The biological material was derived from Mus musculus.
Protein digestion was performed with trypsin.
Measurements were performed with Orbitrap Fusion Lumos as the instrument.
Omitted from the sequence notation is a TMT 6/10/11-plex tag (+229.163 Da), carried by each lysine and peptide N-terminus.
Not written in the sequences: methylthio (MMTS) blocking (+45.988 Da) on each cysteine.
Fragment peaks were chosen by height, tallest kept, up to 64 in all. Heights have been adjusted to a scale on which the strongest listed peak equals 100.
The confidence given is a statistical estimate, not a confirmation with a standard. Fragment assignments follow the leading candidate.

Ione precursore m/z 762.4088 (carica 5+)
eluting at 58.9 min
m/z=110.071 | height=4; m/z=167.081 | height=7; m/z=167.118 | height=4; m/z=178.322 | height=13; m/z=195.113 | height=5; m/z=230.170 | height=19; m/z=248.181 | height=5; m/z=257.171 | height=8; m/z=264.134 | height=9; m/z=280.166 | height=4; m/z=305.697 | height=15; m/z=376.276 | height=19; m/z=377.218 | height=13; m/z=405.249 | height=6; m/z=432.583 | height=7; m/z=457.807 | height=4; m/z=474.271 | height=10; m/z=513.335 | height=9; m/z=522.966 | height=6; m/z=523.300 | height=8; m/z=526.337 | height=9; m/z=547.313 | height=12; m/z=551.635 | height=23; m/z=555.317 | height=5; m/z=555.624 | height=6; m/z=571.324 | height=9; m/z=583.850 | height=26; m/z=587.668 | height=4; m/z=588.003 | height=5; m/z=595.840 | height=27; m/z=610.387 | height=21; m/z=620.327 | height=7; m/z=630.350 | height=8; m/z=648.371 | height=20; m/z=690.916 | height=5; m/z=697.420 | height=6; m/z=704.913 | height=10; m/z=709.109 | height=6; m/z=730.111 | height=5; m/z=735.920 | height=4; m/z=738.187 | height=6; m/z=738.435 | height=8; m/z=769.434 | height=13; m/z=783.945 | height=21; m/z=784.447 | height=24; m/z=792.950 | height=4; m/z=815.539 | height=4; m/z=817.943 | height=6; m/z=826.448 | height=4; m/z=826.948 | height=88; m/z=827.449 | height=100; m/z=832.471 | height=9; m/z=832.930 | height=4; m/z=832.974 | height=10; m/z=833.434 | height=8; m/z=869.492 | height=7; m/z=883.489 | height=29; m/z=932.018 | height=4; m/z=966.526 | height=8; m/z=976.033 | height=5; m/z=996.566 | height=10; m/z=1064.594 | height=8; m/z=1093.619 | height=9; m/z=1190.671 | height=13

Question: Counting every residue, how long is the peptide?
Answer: 28 amino acid residues.

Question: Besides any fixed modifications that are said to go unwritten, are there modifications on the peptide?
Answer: Yes. Reportable: phosphorylation on S19.

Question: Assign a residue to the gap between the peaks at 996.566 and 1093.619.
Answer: The two peaks differ by 97.053; this matches proline (P), residue mass 97.053.

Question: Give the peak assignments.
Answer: 110.071 [immonium H], 167.118 [internal PP-CO], 195.113 [internal PP], 230.170 [whole tag], 257.171 [y2^2+], 305.697 [y3^2+], 376.276 [y1], 405.249 [internal PPPL], 432.583 [b7^3+], 457.807 [b4^2+], 513.335 [y2], 526.337 [b5^2+], 547.313 [y8^2+], 551.635 [b10^3+], 555.624 [y13^3+], 583.850 [b6^2+], 595.840 [y9^2+], 610.387 [y3], 620.327 [y15^3+], 630.350 [y10-H3PO4^2+], 648.371 [b7^2+], 697.420 [y4], 704.913 [b8^2+], 769.434 [b9^2+], 783.945 [y13-H3PO4^2+], 784.447 [y13-H3PO4^2+ M+1], 815.539 [b3], 817.943 [b10-H2O^2+], 826.948 [b10^2+], 827.449 [b10^2+ M+1], 832.471 [y14-H3PO4^2+], 832.930 [y13^2+], 832.974 [y14-H3PO4^2+ M+1], 833.434 [y13^2+ M+1], 883.489 [b11^2+], 932.018 [b12^2+], 966.526 [b13-H2O^2+], 996.566 [y7], 1093.619 [y8], 1190.671 [y9]

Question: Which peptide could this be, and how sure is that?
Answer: VKEVHDELEDLPSPPPPLS[Phospho]PPPTTSPHK, 95%